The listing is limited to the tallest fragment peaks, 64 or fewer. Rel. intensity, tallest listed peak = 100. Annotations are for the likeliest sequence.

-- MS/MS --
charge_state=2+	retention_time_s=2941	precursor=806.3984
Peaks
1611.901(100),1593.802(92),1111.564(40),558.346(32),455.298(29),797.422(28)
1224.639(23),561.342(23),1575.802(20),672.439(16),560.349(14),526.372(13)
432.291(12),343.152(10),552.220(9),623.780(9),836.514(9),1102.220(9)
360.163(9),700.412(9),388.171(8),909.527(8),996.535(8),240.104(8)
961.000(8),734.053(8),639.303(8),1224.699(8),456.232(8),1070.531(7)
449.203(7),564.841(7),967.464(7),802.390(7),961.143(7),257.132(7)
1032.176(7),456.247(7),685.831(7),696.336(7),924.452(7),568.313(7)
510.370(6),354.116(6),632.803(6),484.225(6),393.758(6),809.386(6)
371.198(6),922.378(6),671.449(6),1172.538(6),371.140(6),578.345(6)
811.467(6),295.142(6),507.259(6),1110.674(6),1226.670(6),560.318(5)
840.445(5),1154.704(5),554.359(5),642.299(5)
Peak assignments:
| m/z | ion |
|---|---|
| 432.291 | y4 |
| 560.349 | y5 +Q |
| 996.535 | y8 +C[+57.0215]YI |
| 1111.564 | y9 +D |
| 1224.639 | y10 +I |
| 257.132 | b2 +QQ |
| 388.171 | b3 +M |
| 240.104 | b2-NH3 |
| 484.225 | b4-NH3 |
Match: QQMIDC[+57.0215]YIQTLAK
P(correct): 90%
Also possible: none close
Mods: carbamidomethylation on C6 | Molecular formula: C69H114N18O22S2 | Calculated mass: 1610.7796 Da | Mass error: +1.6 ppm | Backbone bonds with an ion: 6 of 12 | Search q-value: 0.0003 | Order not fixed by the main ion series: C6-I8, T10-K13

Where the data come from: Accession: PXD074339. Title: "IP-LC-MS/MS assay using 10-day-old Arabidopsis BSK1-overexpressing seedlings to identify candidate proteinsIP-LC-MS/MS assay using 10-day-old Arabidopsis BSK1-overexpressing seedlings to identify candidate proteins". Taxonomy: Arabidopsis thaliana. Conditions of this sample: material: seedlings; time: 10 days; extract: anti-GFP immunoprecipitation. Peptides were generated by digestion with trypsin. Instrument and fragmentation method: timsTOF Pro, CID.